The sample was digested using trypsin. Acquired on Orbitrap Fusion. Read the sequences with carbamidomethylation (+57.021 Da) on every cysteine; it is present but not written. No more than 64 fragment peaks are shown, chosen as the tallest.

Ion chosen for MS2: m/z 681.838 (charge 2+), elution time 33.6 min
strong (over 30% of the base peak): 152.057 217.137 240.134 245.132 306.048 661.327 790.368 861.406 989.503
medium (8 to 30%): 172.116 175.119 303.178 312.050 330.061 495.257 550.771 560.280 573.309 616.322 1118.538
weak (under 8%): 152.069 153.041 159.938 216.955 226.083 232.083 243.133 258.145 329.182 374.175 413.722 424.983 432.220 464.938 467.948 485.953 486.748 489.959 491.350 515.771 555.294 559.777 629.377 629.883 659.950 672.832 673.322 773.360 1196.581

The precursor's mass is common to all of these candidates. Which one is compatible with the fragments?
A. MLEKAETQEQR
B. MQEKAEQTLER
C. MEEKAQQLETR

Answer: A
Tally of matched b and y ions: 15 for A, 2 for B and 2 for C.

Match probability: 99%
Assignments: y1 (175.119); y2 (303.178); y3 (432.220); y4 (560.280); y5 (661.327); y6 (790.368); y7 (861.406); y8 (989.503); y8^2 (495.257); y9 (1118.538); y9^2 (559.777); y10^2 (616.322); b2 (245.132); b3 (374.175); b5 (573.309); y9-18^2 (550.771); b5-18 (555.294); a2 (217.137); precursor-18^2 (672.832); precursor-17^2 (673.322); int EK-18 (240.134); int LE (243.133); int EK (258.145); int EKA (329.182)